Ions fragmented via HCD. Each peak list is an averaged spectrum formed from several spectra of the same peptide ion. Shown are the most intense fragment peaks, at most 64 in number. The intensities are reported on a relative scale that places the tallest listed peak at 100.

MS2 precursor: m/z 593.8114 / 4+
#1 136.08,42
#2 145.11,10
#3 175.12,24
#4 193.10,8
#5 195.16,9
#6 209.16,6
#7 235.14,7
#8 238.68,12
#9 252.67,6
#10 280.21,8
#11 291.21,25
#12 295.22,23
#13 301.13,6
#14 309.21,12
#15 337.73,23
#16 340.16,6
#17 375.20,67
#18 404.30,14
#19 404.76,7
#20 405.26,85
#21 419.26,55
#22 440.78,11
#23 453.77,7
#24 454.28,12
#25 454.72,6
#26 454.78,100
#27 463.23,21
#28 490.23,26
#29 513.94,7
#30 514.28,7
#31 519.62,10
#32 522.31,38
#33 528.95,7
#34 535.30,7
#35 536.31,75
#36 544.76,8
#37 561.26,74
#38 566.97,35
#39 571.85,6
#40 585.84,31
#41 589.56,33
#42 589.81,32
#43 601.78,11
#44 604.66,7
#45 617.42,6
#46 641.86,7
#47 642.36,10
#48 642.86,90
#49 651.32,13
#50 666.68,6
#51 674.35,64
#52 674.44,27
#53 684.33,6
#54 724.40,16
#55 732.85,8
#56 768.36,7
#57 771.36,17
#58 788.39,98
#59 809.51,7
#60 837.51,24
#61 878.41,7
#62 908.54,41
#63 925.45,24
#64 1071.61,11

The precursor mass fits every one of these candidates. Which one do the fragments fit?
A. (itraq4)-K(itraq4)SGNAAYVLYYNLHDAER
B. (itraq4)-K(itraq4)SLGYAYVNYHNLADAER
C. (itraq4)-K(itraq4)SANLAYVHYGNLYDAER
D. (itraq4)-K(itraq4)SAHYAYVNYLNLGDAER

It's B: (itraq4)-K(itraq4)SLGYAYVNYHNLADAER. Match counts for b and y ions: 6 for A, 33 for B, 7 for C and 6 for D.

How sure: 99%
Marked peaks:
| m/z | ion |
|---|---|
| 175.12 | y1 +R |
| 375.20 | y3 +AE |
| 490.23 | y4 +D |
| 561.26 | y5 +A |
| 674.35 | y6 +L |
| 788.39 | y7 +N |
| 925.45 | y8 +H |
| 463.23 | y8^2 |
| 544.76 | y9^2 +Y |
| 601.78 | y10^2 +N |
| 651.32 | y11^2 +V |
| 732.85 | y12^2 +Y |
| 768.36 | y13^2 +A |
| 878.41 | y15^2 +GY |
| 209.16 | b1^2 +(itraq4)-K(itraq4) |
| 252.67 | b2^2 +S |
| 617.42 | b3 +L |
| 309.21 | b3^2 |
| 674.44 | b4 +G |
| 337.73 | b4^2 |
| 837.51 | b5 +Y |
| 419.26 | b5^2 |
| 908.54 | b6 +A |
| 454.78 | b6^2 |
| 1071.61 | b7 +Y |
| 536.31 | b7^2 |
| 585.84 | b8^2 +V |
| 642.86 | b9^2 +N |
| 724.40 | b10^2 +Y |
| 528.95 | b11^3 +H |
| 566.97 | b12^3 +N |
| 604.66 | b13^3 +L |
| 666.68 | b15^3 +AD |
| 771.36 | y7-NH3 |
| 454.72 | y8-NH3^2 |
| 809.51 | a5 |
| 589.56 | parent-NH3^4 |
| 301.13 | int(YH) |
| 136.08 | imm(Y) |
| 145.11 | tag ion |
| 589.81 | parent-NH3^4 isotope |